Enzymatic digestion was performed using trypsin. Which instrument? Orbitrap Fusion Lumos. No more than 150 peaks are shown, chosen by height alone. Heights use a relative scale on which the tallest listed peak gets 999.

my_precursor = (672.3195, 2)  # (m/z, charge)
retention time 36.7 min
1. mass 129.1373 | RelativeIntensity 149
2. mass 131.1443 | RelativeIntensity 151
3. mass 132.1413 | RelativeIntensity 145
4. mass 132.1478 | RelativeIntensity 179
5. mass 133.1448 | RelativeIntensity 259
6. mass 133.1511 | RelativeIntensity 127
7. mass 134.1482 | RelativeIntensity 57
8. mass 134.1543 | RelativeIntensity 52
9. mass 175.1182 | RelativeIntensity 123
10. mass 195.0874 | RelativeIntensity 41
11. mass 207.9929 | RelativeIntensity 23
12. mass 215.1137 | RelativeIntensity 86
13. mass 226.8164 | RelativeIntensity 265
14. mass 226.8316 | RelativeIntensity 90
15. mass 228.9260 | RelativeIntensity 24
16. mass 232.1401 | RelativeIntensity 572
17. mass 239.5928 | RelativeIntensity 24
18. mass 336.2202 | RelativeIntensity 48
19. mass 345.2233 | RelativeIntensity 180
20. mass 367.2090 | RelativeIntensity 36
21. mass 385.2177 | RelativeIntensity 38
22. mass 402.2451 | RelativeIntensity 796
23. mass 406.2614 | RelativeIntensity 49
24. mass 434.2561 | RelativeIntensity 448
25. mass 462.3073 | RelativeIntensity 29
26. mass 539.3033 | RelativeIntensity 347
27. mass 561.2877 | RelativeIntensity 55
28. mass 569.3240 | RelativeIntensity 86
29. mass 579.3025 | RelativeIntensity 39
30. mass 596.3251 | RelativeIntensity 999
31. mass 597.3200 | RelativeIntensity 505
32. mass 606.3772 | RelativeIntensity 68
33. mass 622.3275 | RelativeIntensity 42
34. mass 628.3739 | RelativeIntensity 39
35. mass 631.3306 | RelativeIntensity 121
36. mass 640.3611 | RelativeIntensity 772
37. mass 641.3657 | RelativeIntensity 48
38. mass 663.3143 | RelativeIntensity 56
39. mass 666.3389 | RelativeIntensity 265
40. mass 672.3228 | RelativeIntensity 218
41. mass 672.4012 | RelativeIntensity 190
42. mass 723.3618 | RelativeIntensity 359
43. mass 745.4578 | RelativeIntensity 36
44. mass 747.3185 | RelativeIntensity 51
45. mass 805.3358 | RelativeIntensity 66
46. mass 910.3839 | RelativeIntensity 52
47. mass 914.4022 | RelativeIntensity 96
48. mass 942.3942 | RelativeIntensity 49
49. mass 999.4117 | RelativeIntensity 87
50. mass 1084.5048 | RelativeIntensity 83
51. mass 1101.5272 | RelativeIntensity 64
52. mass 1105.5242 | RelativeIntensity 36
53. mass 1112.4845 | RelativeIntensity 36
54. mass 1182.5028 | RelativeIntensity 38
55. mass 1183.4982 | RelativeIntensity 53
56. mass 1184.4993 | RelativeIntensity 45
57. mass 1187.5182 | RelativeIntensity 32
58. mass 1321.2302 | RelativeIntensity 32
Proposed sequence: (tmtpro)-EYC(triox)GHGIGR, 0.90
Modified residues: a TMTpro tag on the N-terminus and trioxidation on C3 | Bond coverage: 8 of 8
Peak annotations:
  129.1373 tag reporter
  131.1443 tag reporter
  132.1413 tag reporter
  132.1478 tag reporter
  133.1448 tag reporter
  133.1511 tag reporter
  134.1482 tag reporter
  134.1543 tag reporter
  175.1182 y1
  195.0874 GH internal
  215.1137 y2-NH3
  232.1401 y2
  345.2233 y3
  385.2177 y4-NH3
  402.2451 y4
  406.2614 a1
  434.2561 b1
  539.3033 y5
  569.3240 a2
  579.3025 b2-H2O
  596.3251 y6
  597.3200 b2
  663.3143 precursor-H2O++
  672.3228 precursor++
  747.3185 y7
  805.3358 b4
  910.3839 y8
  914.4022 a5
  942.3942 b5
  999.4117 b6